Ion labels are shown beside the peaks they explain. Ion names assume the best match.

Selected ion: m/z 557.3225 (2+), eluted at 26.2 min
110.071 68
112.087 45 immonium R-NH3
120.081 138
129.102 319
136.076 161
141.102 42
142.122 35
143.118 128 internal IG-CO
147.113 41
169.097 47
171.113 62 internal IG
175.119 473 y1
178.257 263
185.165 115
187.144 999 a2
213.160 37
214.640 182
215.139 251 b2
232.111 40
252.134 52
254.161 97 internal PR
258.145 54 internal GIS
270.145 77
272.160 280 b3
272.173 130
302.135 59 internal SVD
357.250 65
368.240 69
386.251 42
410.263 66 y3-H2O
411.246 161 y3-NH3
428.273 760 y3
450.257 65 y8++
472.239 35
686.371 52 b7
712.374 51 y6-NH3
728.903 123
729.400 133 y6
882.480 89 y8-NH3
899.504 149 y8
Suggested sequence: TIGISVDPRR (confidence 0.99)
Modified residues: none | Molecular formula: C47H84N16O15 | Mass error: +0.2 ppm | Share of listed intensity explained: 66% | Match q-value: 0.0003 | Source protein: Large ribosomal subunit protein eL13 (RPL13, P26373) | Precursor neutral mass: 1112.630 Da | Order not shown by the fragments: T1-I2, S5-D7, P8-R9

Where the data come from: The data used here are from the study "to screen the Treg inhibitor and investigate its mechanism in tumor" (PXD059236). The sample was obtained from Homo sapiens. The sample was digested using trypsin. Note that the data were acquired on Orbitrap Fusion Lumos with HCD fragmentation.